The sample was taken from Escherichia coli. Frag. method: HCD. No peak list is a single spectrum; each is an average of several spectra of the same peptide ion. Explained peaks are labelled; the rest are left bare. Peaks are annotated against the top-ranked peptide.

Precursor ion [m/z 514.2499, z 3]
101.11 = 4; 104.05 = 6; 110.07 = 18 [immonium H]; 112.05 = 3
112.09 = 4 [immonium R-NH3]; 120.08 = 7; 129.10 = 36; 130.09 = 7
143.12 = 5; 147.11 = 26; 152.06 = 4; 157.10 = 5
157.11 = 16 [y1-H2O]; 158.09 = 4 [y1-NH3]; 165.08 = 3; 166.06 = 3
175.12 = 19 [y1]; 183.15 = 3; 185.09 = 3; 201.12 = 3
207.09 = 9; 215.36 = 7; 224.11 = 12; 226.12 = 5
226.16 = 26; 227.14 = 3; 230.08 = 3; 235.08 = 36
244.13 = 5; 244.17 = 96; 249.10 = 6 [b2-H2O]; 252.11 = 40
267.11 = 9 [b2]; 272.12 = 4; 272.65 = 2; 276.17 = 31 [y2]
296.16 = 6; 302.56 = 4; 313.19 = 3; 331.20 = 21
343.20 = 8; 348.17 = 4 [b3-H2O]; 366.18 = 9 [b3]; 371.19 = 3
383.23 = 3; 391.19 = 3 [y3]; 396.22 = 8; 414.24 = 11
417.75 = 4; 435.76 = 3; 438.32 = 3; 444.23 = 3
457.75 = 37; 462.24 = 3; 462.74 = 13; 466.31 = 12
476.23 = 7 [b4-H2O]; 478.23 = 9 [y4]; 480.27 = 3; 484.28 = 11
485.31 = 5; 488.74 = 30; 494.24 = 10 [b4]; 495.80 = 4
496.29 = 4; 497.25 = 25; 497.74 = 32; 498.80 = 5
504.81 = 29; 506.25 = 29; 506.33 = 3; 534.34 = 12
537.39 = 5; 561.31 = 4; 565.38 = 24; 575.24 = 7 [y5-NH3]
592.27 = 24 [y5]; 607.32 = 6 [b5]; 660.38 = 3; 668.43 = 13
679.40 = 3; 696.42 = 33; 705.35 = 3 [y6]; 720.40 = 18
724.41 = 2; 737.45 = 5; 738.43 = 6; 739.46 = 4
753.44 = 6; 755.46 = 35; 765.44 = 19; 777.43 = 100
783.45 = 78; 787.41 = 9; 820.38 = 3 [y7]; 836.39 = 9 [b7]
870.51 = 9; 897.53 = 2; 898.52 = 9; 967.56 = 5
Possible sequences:
- EHVQLNDLNSDTR (confidence 90%)
Formula: C62H101N21O25
Share of listed intensity explained: 16%
Cleavages seen: 11 of 12